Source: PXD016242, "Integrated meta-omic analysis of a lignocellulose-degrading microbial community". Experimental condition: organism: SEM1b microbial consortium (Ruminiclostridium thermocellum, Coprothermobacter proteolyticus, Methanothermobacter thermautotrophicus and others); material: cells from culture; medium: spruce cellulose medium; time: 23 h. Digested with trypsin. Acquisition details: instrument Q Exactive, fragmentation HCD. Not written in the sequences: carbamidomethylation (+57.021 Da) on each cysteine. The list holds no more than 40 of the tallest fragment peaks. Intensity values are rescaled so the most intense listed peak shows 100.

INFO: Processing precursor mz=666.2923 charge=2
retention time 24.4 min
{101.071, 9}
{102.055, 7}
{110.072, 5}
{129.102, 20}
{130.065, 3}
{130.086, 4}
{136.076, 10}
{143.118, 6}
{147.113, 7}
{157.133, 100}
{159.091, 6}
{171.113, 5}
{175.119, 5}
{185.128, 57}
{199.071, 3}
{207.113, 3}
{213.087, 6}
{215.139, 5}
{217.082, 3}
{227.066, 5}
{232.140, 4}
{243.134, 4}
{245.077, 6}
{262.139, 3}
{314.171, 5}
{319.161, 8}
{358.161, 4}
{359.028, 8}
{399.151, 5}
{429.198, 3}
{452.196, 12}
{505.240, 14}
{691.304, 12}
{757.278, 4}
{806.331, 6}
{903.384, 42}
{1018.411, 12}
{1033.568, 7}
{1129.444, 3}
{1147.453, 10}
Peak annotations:
m/z 157.133: a2+
m/z 185.128: b2+
m/z 903.384: y8+
m/z 129.102: y1-H2O+
m/z 505.240: y4+
m/z 452.196: y8++
m/z 691.304: y6+
m/z 1018.411: y9+
m/z 1147.453: y10+
m/z 319.161: y3+
m/z 102.055: immonium E
m/z 147.113: y1+
m/z 806.331: y7+
m/z 213.087: int(DP)
m/z 159.091: immonium W
m/z 245.077: int(ED)
m/z 399.151: int(PDGE)
m/z 227.066: int(ED-H2O)
m/z 314.171: b3+
m/z 215.139: int(IE-CO)
m/z 243.134: int(IE)
m/z 358.161: int(IED)
m/z 130.086: y1-NH3+
m/z 1129.444: y10-H2O+
m/z 429.198: b4+
m/z 217.082: int(ED-CO)
m/z 262.139: y2+
Interpretation: AIEDPDGEWGDK
Probability: 0.99
Other candidates: none close
Error: +1.7 ppm; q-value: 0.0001; From protein: Elongation factor Tu (tuf, A0A1H3D2Z4); Residues: 179-190; Residues whose order the peaks leave open: A1-I2, G7-E8